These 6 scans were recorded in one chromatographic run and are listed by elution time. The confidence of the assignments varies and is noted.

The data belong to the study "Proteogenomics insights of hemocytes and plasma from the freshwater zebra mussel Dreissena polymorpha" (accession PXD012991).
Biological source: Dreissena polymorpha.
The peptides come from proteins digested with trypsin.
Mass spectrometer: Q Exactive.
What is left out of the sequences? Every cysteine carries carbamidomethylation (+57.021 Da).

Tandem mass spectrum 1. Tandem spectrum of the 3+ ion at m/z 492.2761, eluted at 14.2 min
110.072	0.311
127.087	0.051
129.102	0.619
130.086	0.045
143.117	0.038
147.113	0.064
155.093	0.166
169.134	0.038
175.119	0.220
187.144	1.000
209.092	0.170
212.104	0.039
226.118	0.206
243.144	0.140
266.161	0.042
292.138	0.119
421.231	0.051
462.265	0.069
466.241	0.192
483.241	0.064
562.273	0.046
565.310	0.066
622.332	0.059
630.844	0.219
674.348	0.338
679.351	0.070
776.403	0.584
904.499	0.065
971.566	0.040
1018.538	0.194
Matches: unknown
Neutral mass: 1473.806 Da

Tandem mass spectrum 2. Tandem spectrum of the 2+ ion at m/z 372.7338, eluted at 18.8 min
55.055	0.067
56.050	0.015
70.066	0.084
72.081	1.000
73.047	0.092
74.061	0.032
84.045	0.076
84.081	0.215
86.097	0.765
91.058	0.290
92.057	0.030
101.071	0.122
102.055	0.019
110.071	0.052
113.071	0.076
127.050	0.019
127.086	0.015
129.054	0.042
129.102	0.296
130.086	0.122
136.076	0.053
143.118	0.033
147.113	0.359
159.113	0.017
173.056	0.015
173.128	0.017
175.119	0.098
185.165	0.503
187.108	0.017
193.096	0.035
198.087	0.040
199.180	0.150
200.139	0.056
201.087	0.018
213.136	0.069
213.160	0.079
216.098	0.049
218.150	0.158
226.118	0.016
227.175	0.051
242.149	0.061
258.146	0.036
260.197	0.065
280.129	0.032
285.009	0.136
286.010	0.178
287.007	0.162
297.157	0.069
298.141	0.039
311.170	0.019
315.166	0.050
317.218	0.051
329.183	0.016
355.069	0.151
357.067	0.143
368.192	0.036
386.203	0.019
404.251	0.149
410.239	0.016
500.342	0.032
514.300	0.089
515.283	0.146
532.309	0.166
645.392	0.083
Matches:
1. VLQSVAK (0.98)
Chemical formula: C33H61N9O10; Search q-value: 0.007; Neutral mass: 743.453 Da
Peak labels:
55.055	0.067 (none)
56.050	0.015 (none)
70.066	0.084 (none)
72.081	1.000 (immonium V)
73.047	0.092 (none)
74.061	0.032 (none)
84.045	0.076 (immonium Q-17)
84.081	0.215 (immonium K-17)
86.097	0.765 (immonium L/I)
91.058	0.290 (none)
92.057	0.030 (none)
101.071	0.122 (immonium Q)
102.055	0.019 (none)
110.071	0.052 (none)
113.071	0.076 (none)
127.050	0.019 (none)
127.086	0.015 (none)
129.054	0.042 (none)
129.102	0.296 (y1-18)
130.086	0.122 (y1-17)
136.076	0.053 (none)
143.118	0.033 (none)
147.113	0.359 (y1)
159.113	0.017 (int SV-28)
173.056	0.015 (none)
173.128	0.017 (none)
175.119	0.098 (none)
185.165	0.503 (a2)
187.108	0.017 (int SV)
193.096	0.035 (none)
198.087	0.040 (int QS-18)
199.180	0.150 (none)
200.139	0.056 (y2-18)
201.087	0.018 (none)
213.136	0.069 (none)
213.160	0.079 (b2)
216.098	0.049 (int QS)
218.150	0.158 (y2)
226.118	0.016 (none)
227.175	0.051 (none)
242.149	0.061 (int LQ)
258.146	0.036 (y5-17^2+)
260.197	0.065 (none)
280.129	0.032 (none)
285.009	0.136 (none)
286.010	0.178 (none)
287.007	0.162 (none)
297.157	0.069 (int QSV-18)
298.141	0.039 (none)
311.170	0.019 (int LQS-18)
315.166	0.050 (int QSV)
317.218	0.051 (y3)
329.183	0.016 (int LQS)
355.069	0.151 (none)
357.067	0.143 (none)
368.192	0.036 (none)
386.203	0.019 (int QSVA)
404.251	0.149 (y4)
410.239	0.016 (b4-18)
500.342	0.032 (none)
514.300	0.089 (y5-18)
515.283	0.146 (y5-17)
532.309	0.166 (y5)
645.392	0.083 (y6)

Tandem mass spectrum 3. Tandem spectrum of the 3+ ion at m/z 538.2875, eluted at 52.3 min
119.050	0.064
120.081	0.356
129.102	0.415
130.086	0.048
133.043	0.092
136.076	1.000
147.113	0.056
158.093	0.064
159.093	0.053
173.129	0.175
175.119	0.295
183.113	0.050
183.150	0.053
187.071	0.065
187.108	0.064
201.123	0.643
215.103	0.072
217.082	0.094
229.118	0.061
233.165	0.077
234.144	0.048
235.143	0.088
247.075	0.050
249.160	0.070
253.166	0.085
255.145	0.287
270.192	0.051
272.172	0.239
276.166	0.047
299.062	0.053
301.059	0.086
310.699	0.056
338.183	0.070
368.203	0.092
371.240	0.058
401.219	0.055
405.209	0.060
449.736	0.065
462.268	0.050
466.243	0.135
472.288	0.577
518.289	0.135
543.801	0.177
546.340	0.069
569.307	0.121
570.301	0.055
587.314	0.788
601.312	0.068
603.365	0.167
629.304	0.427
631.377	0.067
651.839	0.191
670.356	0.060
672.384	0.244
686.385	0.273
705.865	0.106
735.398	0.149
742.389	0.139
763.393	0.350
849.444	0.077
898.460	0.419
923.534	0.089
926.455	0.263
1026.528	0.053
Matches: no confident match
Neutral mass: 1611.841 Da

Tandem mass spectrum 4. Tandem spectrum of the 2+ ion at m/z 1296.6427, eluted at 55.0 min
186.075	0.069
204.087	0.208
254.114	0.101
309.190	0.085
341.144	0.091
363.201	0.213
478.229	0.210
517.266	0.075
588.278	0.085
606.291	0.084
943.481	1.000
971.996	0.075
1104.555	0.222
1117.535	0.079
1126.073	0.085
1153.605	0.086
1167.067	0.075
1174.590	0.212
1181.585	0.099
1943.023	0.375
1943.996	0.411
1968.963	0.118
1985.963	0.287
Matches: no reliable match
Neutral mass: 2591.271 Da

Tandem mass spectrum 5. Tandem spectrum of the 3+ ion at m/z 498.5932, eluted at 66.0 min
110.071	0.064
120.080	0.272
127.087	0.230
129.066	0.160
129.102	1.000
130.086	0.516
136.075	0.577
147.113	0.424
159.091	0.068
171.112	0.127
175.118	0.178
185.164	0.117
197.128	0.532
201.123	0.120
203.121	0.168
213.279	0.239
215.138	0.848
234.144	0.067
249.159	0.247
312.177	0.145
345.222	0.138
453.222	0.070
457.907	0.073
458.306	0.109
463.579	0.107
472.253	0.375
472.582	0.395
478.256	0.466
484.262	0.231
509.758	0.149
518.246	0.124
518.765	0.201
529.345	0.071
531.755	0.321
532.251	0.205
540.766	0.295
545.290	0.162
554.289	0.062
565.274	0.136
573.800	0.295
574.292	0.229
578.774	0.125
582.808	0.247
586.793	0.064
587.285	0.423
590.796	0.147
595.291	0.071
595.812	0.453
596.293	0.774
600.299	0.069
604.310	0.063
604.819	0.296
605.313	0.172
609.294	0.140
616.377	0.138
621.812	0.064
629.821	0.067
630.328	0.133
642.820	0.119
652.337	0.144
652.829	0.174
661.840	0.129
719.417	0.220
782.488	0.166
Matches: unidentified
Neutral mass: 1492.758 Da

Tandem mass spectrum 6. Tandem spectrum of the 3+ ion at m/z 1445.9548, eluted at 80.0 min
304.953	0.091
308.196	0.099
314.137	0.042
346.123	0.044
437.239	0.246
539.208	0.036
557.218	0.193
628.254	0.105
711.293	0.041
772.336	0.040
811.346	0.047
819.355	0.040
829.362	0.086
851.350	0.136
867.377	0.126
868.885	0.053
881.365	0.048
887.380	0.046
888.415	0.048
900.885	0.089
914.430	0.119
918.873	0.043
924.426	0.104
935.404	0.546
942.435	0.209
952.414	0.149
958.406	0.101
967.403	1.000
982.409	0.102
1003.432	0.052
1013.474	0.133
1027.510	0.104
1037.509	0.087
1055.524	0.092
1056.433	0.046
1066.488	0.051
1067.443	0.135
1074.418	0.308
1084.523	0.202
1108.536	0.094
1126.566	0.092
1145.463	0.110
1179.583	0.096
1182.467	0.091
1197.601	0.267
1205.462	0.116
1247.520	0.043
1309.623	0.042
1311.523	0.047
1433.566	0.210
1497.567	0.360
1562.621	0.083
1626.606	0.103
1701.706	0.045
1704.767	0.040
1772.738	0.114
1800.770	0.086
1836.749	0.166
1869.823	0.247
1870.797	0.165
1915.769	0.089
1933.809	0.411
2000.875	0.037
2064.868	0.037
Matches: no peptide assigned
Neutral mass: 4334.843 Da